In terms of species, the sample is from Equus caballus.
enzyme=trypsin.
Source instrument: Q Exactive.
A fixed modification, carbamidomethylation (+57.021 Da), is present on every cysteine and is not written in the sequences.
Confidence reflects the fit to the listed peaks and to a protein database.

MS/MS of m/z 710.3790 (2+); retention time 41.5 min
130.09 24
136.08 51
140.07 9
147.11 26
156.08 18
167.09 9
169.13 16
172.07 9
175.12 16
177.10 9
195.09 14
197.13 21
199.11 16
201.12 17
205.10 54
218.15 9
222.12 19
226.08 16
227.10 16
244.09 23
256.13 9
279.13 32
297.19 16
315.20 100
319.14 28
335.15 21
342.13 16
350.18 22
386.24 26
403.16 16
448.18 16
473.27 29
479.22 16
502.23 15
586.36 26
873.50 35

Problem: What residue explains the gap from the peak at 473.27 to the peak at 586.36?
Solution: Measured gap 113.09 versus residue mass 113.08: a match to leucine or isoleucine (L/I).

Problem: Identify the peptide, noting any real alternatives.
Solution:
  FGNEVTSVLSAPAK: 99%

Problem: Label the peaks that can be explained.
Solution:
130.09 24 y1-NH3
136.08 51 ?
140.07 9 ?
147.11 26 y1
156.08 18 ?
167.09 9 ?
169.13 16 ?
172.07 9 internal GN
175.12 16 ?
177.10 9 a2
195.09 14 ?
197.13 21 ?
199.11 16 ?
201.12 17 y2-NH3
205.10 54 b2
218.15 9 y2
222.12 19 ?
226.08 16 internal NE-H2O
227.10 16 ?
244.09 23 internal NE
256.13 9 internal SAP
279.13 32 ?
297.19 16 y3-H2O
315.20 100 y3
319.14 28 b3
335.15 21 ?
342.13 16 ?
350.18 22 ?
386.24 26 y4
403.16 16 ?
448.18 16 b4
473.27 29 y5
479.22 16 ?
502.23 15 ?
586.36 26 y6
873.50 35 y9